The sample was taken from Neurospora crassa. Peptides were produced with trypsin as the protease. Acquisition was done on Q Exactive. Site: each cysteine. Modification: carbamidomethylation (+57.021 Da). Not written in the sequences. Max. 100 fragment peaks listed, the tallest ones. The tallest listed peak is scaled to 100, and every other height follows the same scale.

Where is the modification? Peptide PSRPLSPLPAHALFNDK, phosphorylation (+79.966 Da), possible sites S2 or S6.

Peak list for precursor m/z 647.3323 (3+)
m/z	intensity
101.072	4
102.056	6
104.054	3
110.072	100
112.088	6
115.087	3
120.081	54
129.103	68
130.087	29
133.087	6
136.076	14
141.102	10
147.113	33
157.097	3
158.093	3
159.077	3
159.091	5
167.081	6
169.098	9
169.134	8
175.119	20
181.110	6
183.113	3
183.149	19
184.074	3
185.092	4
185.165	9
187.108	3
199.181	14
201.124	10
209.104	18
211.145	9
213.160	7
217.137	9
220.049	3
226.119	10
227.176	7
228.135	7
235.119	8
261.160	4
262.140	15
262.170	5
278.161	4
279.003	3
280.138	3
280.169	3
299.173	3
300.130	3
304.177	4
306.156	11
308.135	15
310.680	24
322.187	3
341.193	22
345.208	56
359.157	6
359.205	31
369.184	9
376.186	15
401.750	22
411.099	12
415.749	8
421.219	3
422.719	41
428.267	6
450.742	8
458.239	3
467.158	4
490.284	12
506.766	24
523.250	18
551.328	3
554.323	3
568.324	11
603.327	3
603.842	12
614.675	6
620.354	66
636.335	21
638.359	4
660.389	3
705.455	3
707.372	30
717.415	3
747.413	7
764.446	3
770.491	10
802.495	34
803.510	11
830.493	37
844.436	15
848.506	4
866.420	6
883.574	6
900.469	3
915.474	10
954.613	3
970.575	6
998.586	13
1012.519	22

Take b2 at 185.092, b3 at 341.193 and b5 at 551.328: this evidence fits S6 and not S2. The residue carrying it is S6: PSRPLS(ph)PLPAHALFNDK.

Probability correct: 99%
Assignments: 110.072 imm(H), 129.103 y1-H2O, 620.354 b6-H3PO4, 120.081 imm(F), 422.719 y7 2+, 830.493 b8-H3PO4, 147.113 y1, 359.205 b7-H3PO4 2+, 707.372 y6, 130.087 y1-NH3, 310.680 b6-H3PO4 2+, 506.766 y9 2+, 1012.519 y9, 341.193 b3, 636.335 y5, 183.149 PL-CO internal, 209.104 AH internal, 523.250 y4, 376.186 y3, 844.436 y7, 262.140 y2, 998.586 b10-H3PO4, 603.842 b12-H3PO4 2+, 306.156 PAH internal, 568.324 b11-H3PO4 2+, 141.102 PA-CO internal, 915.474 y8, 211.145 PL internal, 169.098 PA internal, 415.749 b8-H3PO4 2+, 359.157 y3-NH3, 614.675 precursor-H3PO4 3+, 181.110 AH-CO internal, 112.088 imm(R-NH3), 167.081 b2-H2O, 261.160 LF internal, 185.092 b2, 603.327 y11-NH3 2+, 157.097 a2, 551.328 b5, 660.389 b13-H3PO4 2+, 458.239 y8 2+, 322.187 HAL internal, 280.138 AHA internal, 421.219 b4-NH3